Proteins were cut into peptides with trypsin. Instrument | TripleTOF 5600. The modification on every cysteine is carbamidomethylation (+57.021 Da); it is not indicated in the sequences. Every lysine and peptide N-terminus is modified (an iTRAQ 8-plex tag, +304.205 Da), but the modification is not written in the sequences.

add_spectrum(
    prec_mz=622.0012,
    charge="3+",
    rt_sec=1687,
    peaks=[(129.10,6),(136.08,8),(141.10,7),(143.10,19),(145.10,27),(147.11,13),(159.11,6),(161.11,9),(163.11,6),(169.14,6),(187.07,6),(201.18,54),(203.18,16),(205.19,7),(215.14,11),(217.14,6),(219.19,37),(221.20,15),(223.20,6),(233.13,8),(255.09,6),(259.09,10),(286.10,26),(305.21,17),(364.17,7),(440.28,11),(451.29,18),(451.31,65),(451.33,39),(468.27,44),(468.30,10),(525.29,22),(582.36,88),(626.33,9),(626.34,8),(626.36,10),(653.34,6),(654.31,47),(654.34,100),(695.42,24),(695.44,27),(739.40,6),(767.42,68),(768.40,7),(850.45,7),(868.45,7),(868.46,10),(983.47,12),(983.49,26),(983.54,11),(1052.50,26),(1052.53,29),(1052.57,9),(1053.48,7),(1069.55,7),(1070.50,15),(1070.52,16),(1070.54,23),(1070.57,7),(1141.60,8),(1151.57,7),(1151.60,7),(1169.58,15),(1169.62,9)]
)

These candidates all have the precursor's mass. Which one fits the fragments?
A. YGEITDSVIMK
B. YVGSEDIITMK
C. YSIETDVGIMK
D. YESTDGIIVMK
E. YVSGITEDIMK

It is A, YGEITDSVIMK. A count of matched b and y ions gives 11 for A, 3 for B, 5 for C, 4 for D and 5 for E.

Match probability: 99%
Interpreted peaks:
* 654.34 = b3
* 582.36 = y2
* 767.42 = b4
* 451.31 = y1
* 468.27 = b1
* 1052.53 = b7-H2O
* 695.44 = y3
* 983.49 = b6
* 1070.54 = b7
* 525.29 = b2
* 305.21 = intact tag
* 1169.58 = b8
* 440.28 = a1
* 215.14 = internal IT
* 868.46 = b5
* 626.34 = a3
* 1141.60 = a8
* 136.08 = imm(Y)
* 1151.57 = b8-H2O
* 850.45 = b5-H2O
* 187.07 = internal GE